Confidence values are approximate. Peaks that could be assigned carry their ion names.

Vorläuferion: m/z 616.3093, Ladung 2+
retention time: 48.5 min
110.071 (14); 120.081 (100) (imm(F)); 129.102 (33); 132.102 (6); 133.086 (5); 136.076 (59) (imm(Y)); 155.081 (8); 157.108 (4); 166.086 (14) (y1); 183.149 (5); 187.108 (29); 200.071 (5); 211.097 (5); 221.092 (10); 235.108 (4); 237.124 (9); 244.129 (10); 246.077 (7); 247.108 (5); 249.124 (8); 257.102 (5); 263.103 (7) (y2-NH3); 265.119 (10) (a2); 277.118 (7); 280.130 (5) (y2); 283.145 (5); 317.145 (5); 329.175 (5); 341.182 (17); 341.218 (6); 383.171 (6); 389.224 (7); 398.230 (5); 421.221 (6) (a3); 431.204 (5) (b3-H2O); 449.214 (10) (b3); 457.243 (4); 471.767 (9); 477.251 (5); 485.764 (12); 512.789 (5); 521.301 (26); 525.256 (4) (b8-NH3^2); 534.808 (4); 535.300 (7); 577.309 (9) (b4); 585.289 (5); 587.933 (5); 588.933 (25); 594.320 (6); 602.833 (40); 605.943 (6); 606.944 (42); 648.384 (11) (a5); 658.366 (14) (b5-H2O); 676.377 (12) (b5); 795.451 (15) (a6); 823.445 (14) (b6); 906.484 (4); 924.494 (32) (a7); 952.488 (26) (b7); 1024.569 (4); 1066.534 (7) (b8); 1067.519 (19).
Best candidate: EYRKVFENF (firm, 99%)
PTMs: none | Theoretical neutral mass: 1230.6033 Da | Intensity explained: 44% | Bonds covered: 6 of 8 | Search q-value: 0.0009 | Protein's organism: Homo sapiens | Observed mass: 1230.604 Da | Order not fixed by the main ion series: E1-R3

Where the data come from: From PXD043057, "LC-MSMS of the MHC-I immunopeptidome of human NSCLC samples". Source species: Homo sapiens. Conditions of this sample: material: lung tumor tissue; clinical group: non-small cell lung carcinoma; extract: MHC class I immunoprecipitation (W6/32), eluted peptides. Undigested sample; no protease applied. Run on orbitrap.